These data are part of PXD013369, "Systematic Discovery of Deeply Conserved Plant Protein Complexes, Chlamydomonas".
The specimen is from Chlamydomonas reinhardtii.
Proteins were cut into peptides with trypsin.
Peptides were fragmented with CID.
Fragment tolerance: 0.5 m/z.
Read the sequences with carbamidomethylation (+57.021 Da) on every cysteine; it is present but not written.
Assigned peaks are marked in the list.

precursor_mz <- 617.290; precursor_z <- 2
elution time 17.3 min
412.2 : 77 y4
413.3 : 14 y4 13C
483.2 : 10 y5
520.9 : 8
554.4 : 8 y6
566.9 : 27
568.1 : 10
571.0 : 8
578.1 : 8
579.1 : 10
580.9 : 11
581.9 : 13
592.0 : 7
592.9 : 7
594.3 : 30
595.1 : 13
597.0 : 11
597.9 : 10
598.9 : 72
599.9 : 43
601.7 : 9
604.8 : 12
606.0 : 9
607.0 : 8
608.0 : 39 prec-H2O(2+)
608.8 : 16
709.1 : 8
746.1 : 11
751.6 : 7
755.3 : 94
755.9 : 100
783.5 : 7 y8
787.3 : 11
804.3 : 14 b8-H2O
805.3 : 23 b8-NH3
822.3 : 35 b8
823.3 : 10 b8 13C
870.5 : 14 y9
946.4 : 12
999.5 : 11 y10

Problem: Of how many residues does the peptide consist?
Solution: The peptide has 12 residues.

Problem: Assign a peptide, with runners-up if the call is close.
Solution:
1) FSESNDAAPPAK, 99%

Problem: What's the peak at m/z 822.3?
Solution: m/z 822.3 is due to b8, that is, the first 8 residues (FSESNDAA), charge 1+.